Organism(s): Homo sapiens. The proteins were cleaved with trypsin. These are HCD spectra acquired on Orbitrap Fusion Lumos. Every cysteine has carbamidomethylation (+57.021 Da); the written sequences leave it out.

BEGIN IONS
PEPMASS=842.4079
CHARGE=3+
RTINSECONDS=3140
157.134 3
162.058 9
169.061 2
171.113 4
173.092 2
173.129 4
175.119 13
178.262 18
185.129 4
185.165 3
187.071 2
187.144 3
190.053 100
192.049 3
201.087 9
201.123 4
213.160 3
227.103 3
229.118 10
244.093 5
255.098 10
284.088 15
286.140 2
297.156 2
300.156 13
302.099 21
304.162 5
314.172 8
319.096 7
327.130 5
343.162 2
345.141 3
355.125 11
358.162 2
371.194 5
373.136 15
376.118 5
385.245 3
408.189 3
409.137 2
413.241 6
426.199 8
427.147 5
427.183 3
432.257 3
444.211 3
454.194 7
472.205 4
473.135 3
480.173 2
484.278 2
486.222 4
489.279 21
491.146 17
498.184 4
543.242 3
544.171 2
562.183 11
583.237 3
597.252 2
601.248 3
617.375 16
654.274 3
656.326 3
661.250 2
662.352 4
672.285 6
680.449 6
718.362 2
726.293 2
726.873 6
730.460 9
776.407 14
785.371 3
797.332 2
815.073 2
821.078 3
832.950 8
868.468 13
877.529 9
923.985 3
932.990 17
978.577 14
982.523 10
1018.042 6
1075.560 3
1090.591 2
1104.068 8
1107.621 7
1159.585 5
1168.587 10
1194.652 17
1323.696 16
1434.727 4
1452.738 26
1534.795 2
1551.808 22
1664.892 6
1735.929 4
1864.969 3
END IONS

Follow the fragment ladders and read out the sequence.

Precursor at m/z 842.4079 and 3+, hence neutral mass 2524.202 Da.

Beginning at water plus a proton (19.018), read the y ions from the C-terminus:
y1 175.119: +156.101 = R
y2 304.162: +129.043 = E
y3 432.257: +128.095 = K
y4 489.279: +57.022 = G
y5 617.375: +128.096 = K
y6 730.460: +113.085 = L/I
y7 877.529: +147.069 = F
y8 978.577: +101.048 = T
y9 1107.621: +129.044 = E
y10 1194.652: +87.031 = S
y11 1323.696: +129.044 = E
y12 1452.738: +129.042 = E
y13 1551.808: +99.070 = V
y14 1664.892: +113.084 = L/I
y15 1735.929: +71.037 = A
y16 1864.969: +129.040 = E
How far from the last y ion to MH+? 660.24 = an unassigned stretch

The b ions, taken from the N-terminus, build up from a proton (1.007):
b1 190.053: +189.046 = M(+15.99) with the terminal +42.01
b2 319.096: +129.043 = E
b3 376.118: +57.022 = G
b4 491.146: +115.028 = D
b5 562.183: +71.037 = A
b6 661.250: +99.067 = V

matched_peptide = (+42.01)-M(+15.99)EGDAVEAIVEESETFIKGKER; calculated_mass = 2524.200 Da. Telling L from I takes more than these masses.

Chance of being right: 0.99
Marked peaks: 190.05: b1, 1452.74: y12, 1551.81: y13, 302.10: int EGD, 489.28: y4, 1194.65: y10, 932.99: y16^2+, 491.15: b4, 617.38: y5, 1323.70: y11, 373.14: int EGDA, 284.09: int EGD-H2O, 776.41: y13^2+, 978.58: y8, 868.47: y15^2+, 300.16: int AVE, 175.12: y1, 562.18: b5, 229.12: int VE, 982.52: y17^2+, 1168.59: y21^2+, 255.10: b2-CH4SO, 162.06: a1, 201.09: int EA, 730.46: y6, 877.53: y7, 1104.07: y20^2+, 832.95: y14^2+, 314.17: int EAI, 1107.62: y9, 319.10: b2, 1018.04: y18^2+, 726.87: y12^2+, 413.24: int VEAI, 1664.89: y14, 371.19: int AVEA, 427.15: b4-CH4SO, 1159.59: y21-H2O^2+, 244.09: int GDA, 304.16: y2, 376.12: b3, 498.18: b5-CH4SO, 185.13: int AI, 171.11: int AV, 662.35: y11^2+, 1434.73: y12-H2O, 1735.93: y15, 201.12: int VE-CO, 473.14: b4-H2O, 185.17: int IV-CO, 923.99: y16-H2O^2+, 821.08: parent-CH4SO^3+, 1075.56: y19^2+, 157.13: int AI-CO, 432.26: y3, 1864.97: y16, 213.16: int IV, 544.17: b5-H2O, 169.06: int EG-H2O, 661.25: b6, 1090.59: y9-NH3, 597.25: b6-CH4SO, 286.14: int DAV, 358.16: int VEE, 797.33: b8-CH4SO, 726.29: b7-CH4SO, 187.07: int EG, 343.16: int GDAV, 718.36: y12-NH3^2+, 173.09: int EA-CO